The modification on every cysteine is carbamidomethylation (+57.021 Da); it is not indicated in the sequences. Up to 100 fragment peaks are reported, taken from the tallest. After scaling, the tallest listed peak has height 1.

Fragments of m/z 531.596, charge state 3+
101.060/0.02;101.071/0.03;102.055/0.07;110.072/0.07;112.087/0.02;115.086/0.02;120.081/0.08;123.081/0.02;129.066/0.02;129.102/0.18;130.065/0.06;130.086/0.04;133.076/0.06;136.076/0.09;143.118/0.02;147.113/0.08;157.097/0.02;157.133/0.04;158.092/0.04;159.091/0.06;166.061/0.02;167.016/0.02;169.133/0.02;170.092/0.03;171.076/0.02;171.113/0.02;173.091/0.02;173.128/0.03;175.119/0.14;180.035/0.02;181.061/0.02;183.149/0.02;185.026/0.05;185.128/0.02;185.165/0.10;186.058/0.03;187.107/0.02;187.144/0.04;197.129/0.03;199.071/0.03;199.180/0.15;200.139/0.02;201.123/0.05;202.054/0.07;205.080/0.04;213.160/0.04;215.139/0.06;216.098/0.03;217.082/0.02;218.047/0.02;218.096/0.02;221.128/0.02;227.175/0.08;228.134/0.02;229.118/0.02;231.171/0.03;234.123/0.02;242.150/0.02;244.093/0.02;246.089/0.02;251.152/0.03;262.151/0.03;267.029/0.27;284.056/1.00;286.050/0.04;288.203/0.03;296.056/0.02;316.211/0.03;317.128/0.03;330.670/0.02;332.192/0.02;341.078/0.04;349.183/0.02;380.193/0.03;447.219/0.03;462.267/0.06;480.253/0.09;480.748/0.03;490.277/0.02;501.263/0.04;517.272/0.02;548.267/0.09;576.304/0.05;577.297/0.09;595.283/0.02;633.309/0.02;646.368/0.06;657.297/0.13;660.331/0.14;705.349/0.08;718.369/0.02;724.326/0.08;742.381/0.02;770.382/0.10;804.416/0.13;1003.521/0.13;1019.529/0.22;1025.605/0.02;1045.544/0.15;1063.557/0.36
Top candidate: IHEYNIVM(ox)DTVSR
How sure: 0.90
Mods: oxidation on M8
Chemical formula: C68H109N19O23S
Monoisotopic mass: 1591.7664 Da
Explained intensity: 18%
Backbone bonds with an ion: 9 of 12
Protein's organism: Danio rerio
Order not shown by the fragments: I1-H2, Y4-N5, T10-V11
Fragment matches:
- 102.055: E immonium
- 110.072: H immonium
- 112.087: R-NH3 immonium
- 136.076: Y immonium
- 158.092: y1-NH3+
- 175.119: y1+
- 251.152: b2+
- 262.151: y2+
- 380.193: b3+
- 462.267: y4+
- 577.297: y5+
- 657.297: b5+
- 660.331: y6-CH4SO+
- 724.326: y6+
- 770.382: b6+

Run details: Sample species: Danio rerio. The sample: material: larval heads. Cleaved with trypsin. Mass spectrometer used: Q Exactive. These are deconvoluted peaks, so an ion of higher charge, the precursor included, can appear at its 1+ m/z.